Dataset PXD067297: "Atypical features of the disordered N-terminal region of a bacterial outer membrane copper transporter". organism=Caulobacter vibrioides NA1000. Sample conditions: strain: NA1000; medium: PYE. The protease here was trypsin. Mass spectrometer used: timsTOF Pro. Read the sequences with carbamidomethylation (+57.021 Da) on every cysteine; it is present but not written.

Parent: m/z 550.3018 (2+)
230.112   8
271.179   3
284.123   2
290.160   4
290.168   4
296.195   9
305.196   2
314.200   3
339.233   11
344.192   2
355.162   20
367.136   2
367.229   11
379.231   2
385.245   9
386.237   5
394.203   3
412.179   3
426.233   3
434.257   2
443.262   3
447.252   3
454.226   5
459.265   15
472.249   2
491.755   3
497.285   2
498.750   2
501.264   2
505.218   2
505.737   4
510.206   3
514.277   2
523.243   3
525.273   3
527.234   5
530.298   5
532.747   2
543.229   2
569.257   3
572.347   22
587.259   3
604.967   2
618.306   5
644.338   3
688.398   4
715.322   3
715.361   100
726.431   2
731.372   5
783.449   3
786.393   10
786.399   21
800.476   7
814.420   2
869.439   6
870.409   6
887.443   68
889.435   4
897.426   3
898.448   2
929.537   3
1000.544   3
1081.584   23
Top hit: VLTAPGEAVDK (secure)
Formula: C48H82N12O17 | Calculated mass: 1098.5921 Da | Explained intensity: 56% | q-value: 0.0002 | Observed mass: 1098.589 Da | Order not shown by the fragments: G6-K11
Fragment matches: y6 = 618.306 | y7 = 715.361 | y8 = 786.399 | y9 = 887.443 | y10 = 1000.544 | b4 = 385.245 | y9-H2O = 869.439 | y9-NH3 = 870.409 | y10-H2O++ = 491.755 | b3-H2O = 296.195 | b4-H2O = 367.229 | int(PGE) = 284.123 | int(APGE) = 355.162 | int(PGEAV) = 454.226 | int(PGEAVD) = 569.257